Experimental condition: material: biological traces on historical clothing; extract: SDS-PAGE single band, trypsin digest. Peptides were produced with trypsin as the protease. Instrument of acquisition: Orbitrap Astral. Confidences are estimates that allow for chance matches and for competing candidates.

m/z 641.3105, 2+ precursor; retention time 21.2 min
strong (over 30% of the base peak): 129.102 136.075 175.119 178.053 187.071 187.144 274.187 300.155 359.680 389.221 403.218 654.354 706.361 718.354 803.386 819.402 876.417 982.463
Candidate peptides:
1. EGLYTPGM(+15.99)ELR (confidence 98%)
Modifications: oxidation on M8
Chemical formula: C55H88N14O19S
Calculated monoisotopic mass: 1280.6071 Da
Matched intensity: 42%
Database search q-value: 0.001
Measured neutral mass: 1280.606 Da
Order taken from the database: E1-G2, P6-L10
Explained peaks:
136.08 Y immonium
175.12 y1
187.07 b2
300.16 b3
359.68 y6^2
654.35 y6-CH4SO
819.40 y7
982.46 y8